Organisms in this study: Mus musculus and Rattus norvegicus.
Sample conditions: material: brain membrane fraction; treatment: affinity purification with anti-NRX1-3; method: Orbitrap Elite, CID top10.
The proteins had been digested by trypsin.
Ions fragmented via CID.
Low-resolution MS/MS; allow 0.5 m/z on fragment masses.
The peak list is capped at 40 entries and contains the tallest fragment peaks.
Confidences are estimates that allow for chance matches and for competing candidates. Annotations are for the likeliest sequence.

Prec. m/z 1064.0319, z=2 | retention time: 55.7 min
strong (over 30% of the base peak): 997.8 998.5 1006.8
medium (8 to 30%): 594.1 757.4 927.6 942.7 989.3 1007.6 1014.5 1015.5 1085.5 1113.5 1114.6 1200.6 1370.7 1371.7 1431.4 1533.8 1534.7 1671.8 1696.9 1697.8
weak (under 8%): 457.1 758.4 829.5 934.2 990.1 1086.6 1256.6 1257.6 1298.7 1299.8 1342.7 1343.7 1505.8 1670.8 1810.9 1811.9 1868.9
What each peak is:
457.1 b4
594.1 y5
757.4 y6
758.4 y6 M+1
829.5 b7
927.6 y8
942.7 y17²⁺
997.8 y18-H2O²⁺
1006.8 y18²⁺
1014.5 y9 or b9
1085.5 a10
1113.5 b10 or y10
1200.6 b11
1257.6 b12
1298.7 y12
1342.7 a13
1370.7 b13
1371.7 b13 M+1
1505.8 a14
1533.8 b14
1534.7 b14 M+1
1670.8 y15
1696.9 b15
1697.8 b15 M+1
1810.9 b16
Leading candidate: DQGRPFQGQVSGLYYNGLK, near certain
Modifications: none
Molecular formula: C95H143N27O29
Calculated mass: 2126.0545 Da
Mass error: -2.5 ppm
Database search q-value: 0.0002
Residues the ladder does not order: G3-R4, P5-Q7, G8-S11, G17-K19